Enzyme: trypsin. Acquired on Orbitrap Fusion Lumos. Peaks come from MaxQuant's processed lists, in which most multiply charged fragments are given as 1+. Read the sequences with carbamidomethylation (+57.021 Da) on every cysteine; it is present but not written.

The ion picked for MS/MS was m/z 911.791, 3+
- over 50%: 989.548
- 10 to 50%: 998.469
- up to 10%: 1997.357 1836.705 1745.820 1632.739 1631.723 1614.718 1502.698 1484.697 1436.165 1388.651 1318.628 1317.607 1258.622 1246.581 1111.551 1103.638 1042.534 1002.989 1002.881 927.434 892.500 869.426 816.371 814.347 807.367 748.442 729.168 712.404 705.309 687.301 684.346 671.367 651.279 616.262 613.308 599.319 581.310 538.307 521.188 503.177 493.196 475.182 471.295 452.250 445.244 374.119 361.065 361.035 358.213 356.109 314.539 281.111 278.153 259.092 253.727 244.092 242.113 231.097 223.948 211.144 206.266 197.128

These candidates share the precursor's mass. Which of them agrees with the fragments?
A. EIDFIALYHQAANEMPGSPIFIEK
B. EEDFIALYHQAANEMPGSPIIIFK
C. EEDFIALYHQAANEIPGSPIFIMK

It is C, EEDFIALYHQAANEIPGSPIFIMK.

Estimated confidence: 99%
Fragment matches:
211.144: int(IP)
231.097: a2
242.113: int(PGS)
244.092: int(NE)
259.092: b2
278.153: y2
356.109: b3-H2O
358.213: int(PIF)
374.119: b3
445.244: int(SPIF)
452.250: int(PGSPI)
471.295: int(PIFI)
493.196: a4
503.177: b4-H2O
521.188: b4
538.307: y4
599.319: int(PGSPIF)
616.262: b5-H2O
687.301: b6-H2O
705.309: b6
748.442: y6
807.367: b14-H2O(2+)
816.371: b14(2+)
892.500: y8
989.548: y9
1246.581: b10
1317.607: b11
1388.651: b12
1502.698: b13
1614.718: b14-NH3
1631.723: b14
1632.739: b14 iso1